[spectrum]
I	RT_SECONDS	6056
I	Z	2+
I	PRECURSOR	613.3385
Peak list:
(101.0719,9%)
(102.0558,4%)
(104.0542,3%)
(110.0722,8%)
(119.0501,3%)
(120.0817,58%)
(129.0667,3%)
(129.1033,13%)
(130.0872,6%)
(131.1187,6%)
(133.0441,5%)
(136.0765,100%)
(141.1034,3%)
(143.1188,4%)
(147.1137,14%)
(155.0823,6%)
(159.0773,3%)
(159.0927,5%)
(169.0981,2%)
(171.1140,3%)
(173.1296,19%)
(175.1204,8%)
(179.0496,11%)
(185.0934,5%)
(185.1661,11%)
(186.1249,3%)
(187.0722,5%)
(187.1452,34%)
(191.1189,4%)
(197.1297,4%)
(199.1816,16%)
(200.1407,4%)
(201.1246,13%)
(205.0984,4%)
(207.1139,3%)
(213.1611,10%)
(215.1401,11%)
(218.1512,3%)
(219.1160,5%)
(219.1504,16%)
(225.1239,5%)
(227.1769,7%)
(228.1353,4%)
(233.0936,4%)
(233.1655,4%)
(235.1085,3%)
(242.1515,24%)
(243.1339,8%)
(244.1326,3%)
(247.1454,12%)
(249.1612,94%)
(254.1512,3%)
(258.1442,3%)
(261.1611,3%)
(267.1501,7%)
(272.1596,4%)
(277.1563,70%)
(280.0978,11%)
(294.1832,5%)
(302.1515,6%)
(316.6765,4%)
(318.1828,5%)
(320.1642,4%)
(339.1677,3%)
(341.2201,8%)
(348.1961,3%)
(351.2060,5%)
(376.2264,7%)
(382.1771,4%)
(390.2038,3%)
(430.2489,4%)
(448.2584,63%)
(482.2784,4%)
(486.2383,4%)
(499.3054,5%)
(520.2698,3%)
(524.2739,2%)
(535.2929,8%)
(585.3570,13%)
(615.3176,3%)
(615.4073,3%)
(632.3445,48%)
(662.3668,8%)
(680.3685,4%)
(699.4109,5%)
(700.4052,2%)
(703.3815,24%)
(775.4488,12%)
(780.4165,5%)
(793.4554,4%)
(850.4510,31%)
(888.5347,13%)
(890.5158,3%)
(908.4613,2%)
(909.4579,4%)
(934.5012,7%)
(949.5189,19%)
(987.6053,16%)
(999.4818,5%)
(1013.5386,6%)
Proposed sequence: YLVFAPSPGFK
ID confidence: secure, 99%
Mods: none
Chemical formula: C62H88N12O14
Matched intensity: 61%
Organism: Candida albicans
Assigned peaks: {"imm(F)": 120.0817, "y1-H2O": 129.1033, "y1-NH3": 130.0872, "imm(Y)": 136.0765, "int. AP-CO": 141.1034, "y1": 147.1137, "int. PG": 155.0823, "int. AP": 169.0981, "int. PS": 185.0934, "int. LV-CO": 185.1661, "int. FA-CO": 191.1189, "int. GF": 205.0984, "int. LV": 213.1611, "int. FA": 219.1160, "int. VF-CO": 219.1504, "int. VF": 247.1454, "a2": 249.1612, "b2": 277.1563, "y2": 294.1832, "int. PGF": 302.1515, "y6^2+": 316.6765, "int. VFA": 318.1828, "int. PSPG": 339.1677, "y3": 351.2060, "b3": 376.2264, "y4-H2O": 430.2489, "y4": 448.2584, "int. PSPGF": 486.2383, "y5": 535.2929, "y6-NH3": 615.3176, "y6": 632.3445, "y7": 703.3815, "y8": 850.4510, "y9": 949.5189}

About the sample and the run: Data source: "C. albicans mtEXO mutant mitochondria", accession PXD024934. Sampled organism(s): Candida albicans. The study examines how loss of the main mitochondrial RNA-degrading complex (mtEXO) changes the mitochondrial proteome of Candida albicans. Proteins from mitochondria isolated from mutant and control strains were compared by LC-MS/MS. The sample: material: isolated mitochondria; extract: FASP trypsin digest. The protease used was trypsin. The fragmentation method was HCD, and the measurements were made on LTQ Orbitrap Elite.